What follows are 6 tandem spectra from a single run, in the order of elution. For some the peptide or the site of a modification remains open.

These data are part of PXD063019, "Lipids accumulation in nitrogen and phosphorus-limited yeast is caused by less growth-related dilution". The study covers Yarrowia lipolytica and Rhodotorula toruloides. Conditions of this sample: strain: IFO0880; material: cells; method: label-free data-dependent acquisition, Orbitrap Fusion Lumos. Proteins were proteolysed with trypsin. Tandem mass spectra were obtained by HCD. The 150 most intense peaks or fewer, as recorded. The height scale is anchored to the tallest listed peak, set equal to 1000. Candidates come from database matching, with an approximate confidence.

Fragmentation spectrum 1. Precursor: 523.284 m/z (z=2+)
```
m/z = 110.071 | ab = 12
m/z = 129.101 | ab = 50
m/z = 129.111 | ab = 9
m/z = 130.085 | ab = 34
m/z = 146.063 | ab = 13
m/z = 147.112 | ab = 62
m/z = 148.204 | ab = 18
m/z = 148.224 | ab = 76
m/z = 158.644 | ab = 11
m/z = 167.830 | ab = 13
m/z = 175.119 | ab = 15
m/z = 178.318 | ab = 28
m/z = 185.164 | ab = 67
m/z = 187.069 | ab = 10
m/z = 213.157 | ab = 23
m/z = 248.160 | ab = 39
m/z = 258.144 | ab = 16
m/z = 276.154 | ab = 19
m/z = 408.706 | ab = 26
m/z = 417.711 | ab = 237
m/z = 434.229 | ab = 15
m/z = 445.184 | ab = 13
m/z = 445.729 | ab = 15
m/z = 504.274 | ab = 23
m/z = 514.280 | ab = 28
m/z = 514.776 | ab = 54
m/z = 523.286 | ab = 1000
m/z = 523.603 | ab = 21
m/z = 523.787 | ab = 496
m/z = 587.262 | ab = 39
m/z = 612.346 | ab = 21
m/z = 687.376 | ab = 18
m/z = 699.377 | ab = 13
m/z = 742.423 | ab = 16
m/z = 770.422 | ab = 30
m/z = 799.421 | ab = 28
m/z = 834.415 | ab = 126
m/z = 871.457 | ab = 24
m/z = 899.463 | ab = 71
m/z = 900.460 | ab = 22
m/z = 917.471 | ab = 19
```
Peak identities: no assignments
Top hit: unidentified

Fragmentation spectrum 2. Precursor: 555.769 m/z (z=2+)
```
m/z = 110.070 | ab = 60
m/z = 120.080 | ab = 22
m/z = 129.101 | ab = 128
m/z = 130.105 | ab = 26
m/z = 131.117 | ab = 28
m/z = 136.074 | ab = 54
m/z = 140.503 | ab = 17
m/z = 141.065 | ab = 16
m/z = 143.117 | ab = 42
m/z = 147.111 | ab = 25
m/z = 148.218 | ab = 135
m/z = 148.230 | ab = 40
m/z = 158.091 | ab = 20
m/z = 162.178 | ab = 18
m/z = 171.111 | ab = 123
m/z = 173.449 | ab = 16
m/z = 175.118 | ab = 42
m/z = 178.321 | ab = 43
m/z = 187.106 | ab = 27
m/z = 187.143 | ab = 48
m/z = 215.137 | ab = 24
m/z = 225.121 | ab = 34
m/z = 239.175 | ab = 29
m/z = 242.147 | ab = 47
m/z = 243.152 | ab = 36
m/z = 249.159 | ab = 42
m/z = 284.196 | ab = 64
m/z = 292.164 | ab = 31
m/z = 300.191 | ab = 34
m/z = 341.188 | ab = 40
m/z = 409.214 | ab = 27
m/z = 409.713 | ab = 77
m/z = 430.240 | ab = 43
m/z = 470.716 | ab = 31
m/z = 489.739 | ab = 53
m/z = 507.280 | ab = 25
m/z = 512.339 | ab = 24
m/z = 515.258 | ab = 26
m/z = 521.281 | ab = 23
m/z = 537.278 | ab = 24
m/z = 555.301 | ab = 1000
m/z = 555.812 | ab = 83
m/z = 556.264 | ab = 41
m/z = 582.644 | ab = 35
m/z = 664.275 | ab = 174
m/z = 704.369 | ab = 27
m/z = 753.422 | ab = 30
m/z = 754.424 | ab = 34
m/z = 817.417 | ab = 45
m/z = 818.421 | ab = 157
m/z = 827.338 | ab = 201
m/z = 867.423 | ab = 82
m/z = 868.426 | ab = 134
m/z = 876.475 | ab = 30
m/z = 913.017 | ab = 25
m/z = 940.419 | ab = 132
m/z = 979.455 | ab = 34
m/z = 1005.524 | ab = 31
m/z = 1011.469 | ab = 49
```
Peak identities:
129.101: y1-H2O
130.105: y1-H2O M+1
136.074: immonium Y
143.117: a2
147.111: y1
171.111: b2
284.196: b3
470.716: y8++
664.275: y6
827.338: y7
940.419: y8
1011.469: y9
Top hit: VALYGTDDEK - medium, 80%; or something else - very low, 20%

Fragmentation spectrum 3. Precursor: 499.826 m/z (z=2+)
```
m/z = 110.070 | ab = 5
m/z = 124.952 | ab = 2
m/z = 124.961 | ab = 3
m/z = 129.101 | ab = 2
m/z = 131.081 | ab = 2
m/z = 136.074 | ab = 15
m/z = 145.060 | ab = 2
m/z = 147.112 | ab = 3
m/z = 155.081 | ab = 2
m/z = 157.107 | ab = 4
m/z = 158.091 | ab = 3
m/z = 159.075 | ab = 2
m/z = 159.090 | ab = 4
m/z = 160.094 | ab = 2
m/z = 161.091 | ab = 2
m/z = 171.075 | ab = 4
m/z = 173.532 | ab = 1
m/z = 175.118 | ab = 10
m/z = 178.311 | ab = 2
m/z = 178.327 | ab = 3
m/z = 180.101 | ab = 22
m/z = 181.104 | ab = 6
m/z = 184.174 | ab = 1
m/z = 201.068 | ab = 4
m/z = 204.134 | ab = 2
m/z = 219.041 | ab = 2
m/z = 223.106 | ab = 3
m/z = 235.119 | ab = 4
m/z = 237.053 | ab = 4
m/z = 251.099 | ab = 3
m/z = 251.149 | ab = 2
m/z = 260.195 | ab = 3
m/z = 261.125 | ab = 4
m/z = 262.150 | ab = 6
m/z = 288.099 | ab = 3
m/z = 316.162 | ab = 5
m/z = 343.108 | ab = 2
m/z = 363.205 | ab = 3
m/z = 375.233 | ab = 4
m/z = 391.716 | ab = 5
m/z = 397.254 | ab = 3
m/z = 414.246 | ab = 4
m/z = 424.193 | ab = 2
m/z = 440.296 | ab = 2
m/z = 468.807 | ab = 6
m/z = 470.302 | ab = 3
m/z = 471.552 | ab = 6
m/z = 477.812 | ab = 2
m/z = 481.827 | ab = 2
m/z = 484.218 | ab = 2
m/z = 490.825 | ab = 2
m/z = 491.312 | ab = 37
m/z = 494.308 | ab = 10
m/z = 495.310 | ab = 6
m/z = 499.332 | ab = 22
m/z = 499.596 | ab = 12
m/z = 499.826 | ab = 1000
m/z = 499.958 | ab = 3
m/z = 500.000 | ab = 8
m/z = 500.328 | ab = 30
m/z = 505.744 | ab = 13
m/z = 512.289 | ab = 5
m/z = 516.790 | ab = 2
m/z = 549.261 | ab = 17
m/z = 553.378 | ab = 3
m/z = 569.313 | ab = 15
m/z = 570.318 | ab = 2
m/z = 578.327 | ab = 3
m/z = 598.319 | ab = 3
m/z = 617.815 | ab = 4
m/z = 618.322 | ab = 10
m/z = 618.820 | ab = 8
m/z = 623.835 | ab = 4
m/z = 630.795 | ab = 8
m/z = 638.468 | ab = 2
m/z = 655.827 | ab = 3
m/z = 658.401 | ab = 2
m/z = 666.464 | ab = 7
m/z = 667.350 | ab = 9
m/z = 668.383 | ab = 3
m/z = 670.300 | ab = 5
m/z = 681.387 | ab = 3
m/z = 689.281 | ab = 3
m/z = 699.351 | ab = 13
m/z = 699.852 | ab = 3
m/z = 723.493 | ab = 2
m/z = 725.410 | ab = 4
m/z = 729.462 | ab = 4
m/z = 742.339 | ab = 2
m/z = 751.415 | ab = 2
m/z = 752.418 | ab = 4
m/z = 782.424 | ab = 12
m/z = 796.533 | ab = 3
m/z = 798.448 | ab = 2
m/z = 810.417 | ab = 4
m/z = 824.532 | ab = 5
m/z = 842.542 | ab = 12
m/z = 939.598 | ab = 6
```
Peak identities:
157.107: y1-H2O
158.091: y1-NH3
175.118: y1
316.162: y3-NH3
440.296: b4
490.825: precursor-H2O++
491.312: precursor-NH3++
499.826: precursor++
500.328: precursor++ M+1
553.378: b5
638.468: a6
666.464: b6
723.493: b7
729.462: y7
796.533: a8
824.532: b8
842.542: y8
Top hit: RLAVLIGTR - fairly high, 95%
Formula: C44H83N15O11
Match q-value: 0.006

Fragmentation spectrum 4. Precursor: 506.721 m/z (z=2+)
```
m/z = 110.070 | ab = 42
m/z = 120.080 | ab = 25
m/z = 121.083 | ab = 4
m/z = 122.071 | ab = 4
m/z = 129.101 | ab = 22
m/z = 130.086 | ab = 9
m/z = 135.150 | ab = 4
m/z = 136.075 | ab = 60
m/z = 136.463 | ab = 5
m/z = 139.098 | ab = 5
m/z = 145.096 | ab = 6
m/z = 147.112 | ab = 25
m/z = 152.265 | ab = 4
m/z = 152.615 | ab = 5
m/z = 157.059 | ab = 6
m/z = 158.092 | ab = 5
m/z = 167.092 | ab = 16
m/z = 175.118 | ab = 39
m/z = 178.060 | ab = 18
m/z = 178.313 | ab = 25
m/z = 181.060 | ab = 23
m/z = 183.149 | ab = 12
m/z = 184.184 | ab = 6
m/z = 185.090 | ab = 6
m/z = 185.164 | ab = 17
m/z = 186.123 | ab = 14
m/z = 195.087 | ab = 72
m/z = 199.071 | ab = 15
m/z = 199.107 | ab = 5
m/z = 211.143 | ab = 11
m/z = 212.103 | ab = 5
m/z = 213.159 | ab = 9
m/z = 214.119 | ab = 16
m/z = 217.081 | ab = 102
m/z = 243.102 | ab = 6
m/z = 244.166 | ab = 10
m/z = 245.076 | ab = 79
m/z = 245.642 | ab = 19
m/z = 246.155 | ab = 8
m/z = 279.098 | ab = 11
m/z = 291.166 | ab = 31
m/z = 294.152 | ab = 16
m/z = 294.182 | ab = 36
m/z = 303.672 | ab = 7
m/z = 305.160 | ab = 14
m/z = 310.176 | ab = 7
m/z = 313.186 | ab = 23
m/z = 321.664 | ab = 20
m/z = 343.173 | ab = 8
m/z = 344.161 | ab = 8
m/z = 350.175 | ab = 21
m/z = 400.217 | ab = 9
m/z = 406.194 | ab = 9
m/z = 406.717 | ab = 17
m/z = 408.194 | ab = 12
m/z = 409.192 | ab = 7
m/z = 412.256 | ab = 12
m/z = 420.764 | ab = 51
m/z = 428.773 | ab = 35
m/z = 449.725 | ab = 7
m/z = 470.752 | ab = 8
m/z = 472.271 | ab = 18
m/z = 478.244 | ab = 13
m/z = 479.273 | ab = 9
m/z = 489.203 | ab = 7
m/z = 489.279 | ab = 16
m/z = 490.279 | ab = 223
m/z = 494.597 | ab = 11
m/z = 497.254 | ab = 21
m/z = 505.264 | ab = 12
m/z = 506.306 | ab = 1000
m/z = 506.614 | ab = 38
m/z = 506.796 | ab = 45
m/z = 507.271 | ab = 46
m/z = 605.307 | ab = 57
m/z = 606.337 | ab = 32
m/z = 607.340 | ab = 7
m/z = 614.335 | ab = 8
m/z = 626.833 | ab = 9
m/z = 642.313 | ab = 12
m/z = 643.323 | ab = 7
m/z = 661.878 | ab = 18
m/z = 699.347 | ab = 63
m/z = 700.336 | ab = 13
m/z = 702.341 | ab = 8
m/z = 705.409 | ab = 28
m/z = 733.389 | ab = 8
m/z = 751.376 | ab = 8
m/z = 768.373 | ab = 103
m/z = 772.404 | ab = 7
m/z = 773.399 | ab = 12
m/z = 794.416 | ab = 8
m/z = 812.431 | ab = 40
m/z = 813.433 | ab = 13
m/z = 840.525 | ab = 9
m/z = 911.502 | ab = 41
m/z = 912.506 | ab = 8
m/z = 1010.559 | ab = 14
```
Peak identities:
120.080: immonium F
121.083: immonium F M+1
136.075: immonium Y
158.092: y1-NH3
175.118: y1
217.081: a2
245.076: b2
245.642: y4++
246.155: y2
294.152: y5-H2O++
490.279: y4
605.307: y5
768.373: y6
Top hit: DEYDPFAR - medium, 75%; or something else - very low, 25%

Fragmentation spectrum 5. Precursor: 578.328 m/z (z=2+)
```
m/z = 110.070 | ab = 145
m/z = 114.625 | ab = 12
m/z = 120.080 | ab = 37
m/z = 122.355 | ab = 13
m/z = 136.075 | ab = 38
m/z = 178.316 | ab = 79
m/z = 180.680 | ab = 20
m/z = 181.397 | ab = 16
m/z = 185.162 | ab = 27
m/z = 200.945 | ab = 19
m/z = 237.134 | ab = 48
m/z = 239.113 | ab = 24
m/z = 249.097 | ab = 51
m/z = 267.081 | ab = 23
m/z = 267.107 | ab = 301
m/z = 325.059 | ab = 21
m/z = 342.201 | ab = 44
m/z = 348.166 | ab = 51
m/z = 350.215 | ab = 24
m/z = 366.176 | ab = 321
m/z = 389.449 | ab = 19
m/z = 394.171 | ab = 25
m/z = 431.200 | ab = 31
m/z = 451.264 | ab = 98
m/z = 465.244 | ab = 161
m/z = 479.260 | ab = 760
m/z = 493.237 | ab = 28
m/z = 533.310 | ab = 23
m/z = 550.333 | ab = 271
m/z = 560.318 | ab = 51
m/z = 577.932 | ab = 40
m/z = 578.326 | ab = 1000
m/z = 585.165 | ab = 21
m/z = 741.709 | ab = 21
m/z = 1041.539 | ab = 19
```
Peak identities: no assignments
Top hit: no confident match

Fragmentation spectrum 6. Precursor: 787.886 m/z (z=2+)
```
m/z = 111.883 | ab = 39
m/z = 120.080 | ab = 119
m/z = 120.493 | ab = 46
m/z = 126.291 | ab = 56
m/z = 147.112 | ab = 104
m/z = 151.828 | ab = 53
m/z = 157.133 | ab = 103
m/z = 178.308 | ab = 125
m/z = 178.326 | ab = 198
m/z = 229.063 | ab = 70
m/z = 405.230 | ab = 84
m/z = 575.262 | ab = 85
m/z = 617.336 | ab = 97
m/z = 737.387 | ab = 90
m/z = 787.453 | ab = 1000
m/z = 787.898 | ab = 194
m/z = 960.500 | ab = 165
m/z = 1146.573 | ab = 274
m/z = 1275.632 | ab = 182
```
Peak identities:
147.112: y1
617.336: y5
960.500: y8
1146.573: y10
Top hit: EGLEGETELGNWLK - fairly high, 90%
Formula: C69H107N17O25
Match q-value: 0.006